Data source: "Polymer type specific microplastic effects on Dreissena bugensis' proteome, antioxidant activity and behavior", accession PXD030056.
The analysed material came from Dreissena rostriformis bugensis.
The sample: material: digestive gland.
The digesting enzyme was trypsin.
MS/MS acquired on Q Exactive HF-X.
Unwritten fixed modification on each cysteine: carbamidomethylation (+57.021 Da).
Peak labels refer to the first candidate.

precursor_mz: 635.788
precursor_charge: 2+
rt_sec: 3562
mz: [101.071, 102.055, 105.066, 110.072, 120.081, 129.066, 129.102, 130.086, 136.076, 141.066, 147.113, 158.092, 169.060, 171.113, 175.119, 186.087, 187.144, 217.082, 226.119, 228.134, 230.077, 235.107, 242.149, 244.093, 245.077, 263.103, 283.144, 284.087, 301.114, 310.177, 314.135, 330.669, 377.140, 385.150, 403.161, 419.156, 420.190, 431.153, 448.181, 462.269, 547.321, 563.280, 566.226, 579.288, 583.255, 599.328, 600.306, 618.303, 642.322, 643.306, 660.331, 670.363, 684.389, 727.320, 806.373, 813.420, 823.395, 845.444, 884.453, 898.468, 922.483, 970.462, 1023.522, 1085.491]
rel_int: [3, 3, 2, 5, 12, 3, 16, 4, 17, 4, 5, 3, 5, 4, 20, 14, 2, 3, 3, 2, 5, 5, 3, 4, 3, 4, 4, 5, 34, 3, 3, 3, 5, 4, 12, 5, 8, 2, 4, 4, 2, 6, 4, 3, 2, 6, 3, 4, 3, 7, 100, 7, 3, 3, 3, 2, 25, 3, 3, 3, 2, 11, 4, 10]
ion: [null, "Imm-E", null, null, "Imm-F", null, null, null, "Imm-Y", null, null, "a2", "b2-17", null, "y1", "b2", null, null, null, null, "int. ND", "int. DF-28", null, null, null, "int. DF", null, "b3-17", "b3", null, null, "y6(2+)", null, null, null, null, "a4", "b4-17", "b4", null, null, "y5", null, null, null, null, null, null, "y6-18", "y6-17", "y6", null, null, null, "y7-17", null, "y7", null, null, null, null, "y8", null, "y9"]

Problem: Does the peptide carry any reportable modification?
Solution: Nope.

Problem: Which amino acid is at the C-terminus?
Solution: R = arginine.

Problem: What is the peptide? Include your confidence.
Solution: ANDFYPGTTER
Probability correct: 99%
Alternatives: -